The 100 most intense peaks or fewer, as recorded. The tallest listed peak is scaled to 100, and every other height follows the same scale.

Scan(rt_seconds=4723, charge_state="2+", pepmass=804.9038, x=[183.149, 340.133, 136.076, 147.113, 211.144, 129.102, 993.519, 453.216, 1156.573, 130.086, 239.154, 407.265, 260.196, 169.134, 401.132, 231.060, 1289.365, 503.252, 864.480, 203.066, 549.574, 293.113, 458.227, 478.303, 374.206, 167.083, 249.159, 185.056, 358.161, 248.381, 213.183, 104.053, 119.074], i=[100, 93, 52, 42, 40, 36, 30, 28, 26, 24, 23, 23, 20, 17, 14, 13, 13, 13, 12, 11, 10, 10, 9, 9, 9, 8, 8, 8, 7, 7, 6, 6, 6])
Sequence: [-17.0265]-QMPLYEESGLAFLK
ID confidence: 99%
Also possible: none
Monoisotopic mass: 1607.7905 Da
Intensity explained: 78%
Backbone bonds with an ion: 8 of 13
Order taken from the database: Q1-P3, E7-L10
Ion assignments: y1+ = 147.113, y2+ = 260.196, y3+ = 407.265, y4+ = 478.303, y8+ = 864.480, y9+ = 993.519, y10+ = 1156.573, b3+ = 340.133, b4+ = 453.216, y1-H2O+ = 129.102, y1-NH3+ = 130.086, internal PL-CO = 183.149, internal PL = 211.144, internal YE = 293.113, internal PLY = 374.206, internal PLYE = 503.252, immonium M = 104.053, immonium Y = 136.076

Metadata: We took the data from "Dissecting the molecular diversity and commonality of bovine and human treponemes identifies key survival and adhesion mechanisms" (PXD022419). Recorded for this sample: organism: Treponema pedis; material: cell pellet. The proteins were cleaved with trypsin. Which instrument? Q Exactive.